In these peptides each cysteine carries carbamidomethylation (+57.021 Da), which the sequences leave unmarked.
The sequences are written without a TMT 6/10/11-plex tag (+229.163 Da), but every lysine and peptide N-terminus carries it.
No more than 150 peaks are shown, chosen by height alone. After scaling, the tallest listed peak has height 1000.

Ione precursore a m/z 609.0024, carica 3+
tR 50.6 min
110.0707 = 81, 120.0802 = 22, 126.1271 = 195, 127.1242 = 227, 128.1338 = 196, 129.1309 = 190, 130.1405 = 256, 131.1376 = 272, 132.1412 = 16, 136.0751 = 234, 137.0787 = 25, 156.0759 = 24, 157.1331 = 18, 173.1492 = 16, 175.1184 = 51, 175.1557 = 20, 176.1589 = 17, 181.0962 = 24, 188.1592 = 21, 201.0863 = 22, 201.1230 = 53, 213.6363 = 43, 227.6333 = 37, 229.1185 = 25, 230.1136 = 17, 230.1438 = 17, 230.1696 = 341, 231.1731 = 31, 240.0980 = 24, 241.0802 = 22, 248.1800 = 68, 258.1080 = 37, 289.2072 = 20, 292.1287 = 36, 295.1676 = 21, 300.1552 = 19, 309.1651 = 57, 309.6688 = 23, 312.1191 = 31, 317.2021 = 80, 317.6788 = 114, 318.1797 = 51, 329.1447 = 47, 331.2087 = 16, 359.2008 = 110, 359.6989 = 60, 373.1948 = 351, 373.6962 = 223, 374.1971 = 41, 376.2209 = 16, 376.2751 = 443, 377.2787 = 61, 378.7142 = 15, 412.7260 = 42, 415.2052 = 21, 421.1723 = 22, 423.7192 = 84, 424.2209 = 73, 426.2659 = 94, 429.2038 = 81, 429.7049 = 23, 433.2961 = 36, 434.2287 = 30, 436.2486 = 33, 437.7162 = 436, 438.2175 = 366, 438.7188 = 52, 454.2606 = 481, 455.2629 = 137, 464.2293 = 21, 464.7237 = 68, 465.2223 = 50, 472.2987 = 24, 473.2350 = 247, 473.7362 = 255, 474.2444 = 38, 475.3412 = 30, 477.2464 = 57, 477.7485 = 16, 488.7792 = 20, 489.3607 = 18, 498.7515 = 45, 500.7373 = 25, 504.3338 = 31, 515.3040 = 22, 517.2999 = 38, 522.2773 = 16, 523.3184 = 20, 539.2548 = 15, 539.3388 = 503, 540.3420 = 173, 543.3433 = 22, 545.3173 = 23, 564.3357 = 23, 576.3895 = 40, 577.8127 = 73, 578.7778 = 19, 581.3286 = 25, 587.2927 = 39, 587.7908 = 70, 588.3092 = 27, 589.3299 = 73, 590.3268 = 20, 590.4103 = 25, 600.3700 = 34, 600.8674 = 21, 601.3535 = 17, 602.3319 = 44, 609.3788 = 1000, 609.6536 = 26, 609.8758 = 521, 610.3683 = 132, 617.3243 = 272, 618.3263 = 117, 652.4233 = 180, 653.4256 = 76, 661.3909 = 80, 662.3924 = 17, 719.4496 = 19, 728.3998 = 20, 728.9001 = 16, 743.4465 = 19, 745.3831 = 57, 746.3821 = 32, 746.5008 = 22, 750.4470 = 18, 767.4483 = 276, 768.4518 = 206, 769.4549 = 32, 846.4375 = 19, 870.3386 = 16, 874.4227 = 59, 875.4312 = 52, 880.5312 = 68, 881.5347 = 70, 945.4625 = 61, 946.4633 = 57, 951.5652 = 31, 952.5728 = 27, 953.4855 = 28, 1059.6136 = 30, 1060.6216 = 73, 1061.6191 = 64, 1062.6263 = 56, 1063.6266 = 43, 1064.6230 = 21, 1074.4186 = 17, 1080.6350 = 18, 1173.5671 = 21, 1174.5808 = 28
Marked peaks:
y1 +K: 376.28
y2 +Y: 539.34
y3 +I: 652.42
y4 +D: 767.45
y5 +I: 880.53
y6 +A: 951.57
b1 +S: 317.20
b2 +H: 454.26
b2 2+: 227.63
b3 +Y: 617.32
b3 2+: 309.17
b4 +Q: 745.38
b4 2+: 373.19
b5 +E: 874.42
b5 2+: 437.72
b6 +A: 945.46
b6 2+: 473.24
b8 +ID: 1173.57
b8 2+: 587.29
b2-H2O: 436.25
b5-NH3 2+: 429.20
b6-H2O 2+: 464.23
b6-NH3 2+: 464.72
b8-NH3 2+: 578.78
a1: 289.21
a2: 426.27
a3: 589.33
int(EA): 201.09
int(ID-CO): 201.12
int(ID): 229.12
int(QE-CO): 230.11
int(QE-H2O): 240.10
int(QE): 258.11
int(YQ): 292.13
int(AID): 300.16
int(QEA): 329.14
int(YQE): 421.17
imm H: 110.07
imm Y: 136.08
intact tag: 230.17
reporter ion: 126.13
reporter ion: 127.12
reporter ion: 128.13
reporter ion: 129.13
reporter ion: 130.14
reporter ion: 131.14
reporter ion isotope: 132.14
imm Y isotope: 137.08
intact tag isotope: 231.17
b3 2+ isotope: 309.67
b4 2+ isotope: 373.70
b4 2+ 2nd isotope: 374.20
y1 isotope: 377.28
b5-NH3 2+ isotope: 429.70
b5 2+ isotope: 438.22
b5 2+ 2nd isotope: 438.72
b2 isotope: 455.26
b6-NH3 2+ isotope: 465.22
b6 2+ isotope: 473.74
y2 isotope: 540.34
b3 isotope: 618.33
y3 isotope: 653.43
b4 isotope: 746.38
y4 isotope: 768.45
y4 2nd isotope: 769.45
b5 isotope: 875.43
y5 isotope: 881.53
b6 isotope: 946.46
y6 isotope: 952.57
b8 isotope: 1174.58
Top candidate: SHYQEAIDIYK 0.99
Modifications: only the fixed ones
Formula: C78[13C]8H131N17[15N]2O24
Error: +1.7 ppm
Share of listed intensity explained: 67%
Observed mass: 1823.985 Da
Residues whose order the peaks leave open: none

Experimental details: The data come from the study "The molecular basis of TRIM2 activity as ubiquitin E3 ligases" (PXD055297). The study's record names Homo sapiens and Mus musculus. Experimental condition: method: TMT isobaric labelling, high pH reversed-phase fractionation, nanoLC-MS/MS DDA; fraction: fraction 11. The enzyme used for digestion was trypsin. The peptide ions were fragmented by HCD.